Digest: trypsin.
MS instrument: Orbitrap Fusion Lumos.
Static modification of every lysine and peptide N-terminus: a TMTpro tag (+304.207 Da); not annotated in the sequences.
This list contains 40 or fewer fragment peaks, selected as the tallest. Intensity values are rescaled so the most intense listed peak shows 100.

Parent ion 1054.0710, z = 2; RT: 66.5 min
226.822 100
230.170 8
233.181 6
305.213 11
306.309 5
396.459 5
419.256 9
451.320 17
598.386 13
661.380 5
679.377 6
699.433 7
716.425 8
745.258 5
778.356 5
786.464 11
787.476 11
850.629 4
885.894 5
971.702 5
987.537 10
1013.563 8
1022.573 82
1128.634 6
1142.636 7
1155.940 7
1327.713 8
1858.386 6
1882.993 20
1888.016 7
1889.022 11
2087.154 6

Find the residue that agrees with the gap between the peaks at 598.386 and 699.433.
The step is 101.047; threonine (T) has residue mass 101.048 and matches it.

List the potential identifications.
NM[+15.9949]LTGQNLESTFK (99%)

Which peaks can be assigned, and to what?
305.213 (tag ion); 419.256 (b1); 451.320 (y1); 598.386 (y2); 679.377 (b3); 699.433 (y3); 716.425 (b4-CH4SO); 786.464 (y4); 1128.634 (b8-CH4SO); 1142.636 (y7); 1327.713 (y9)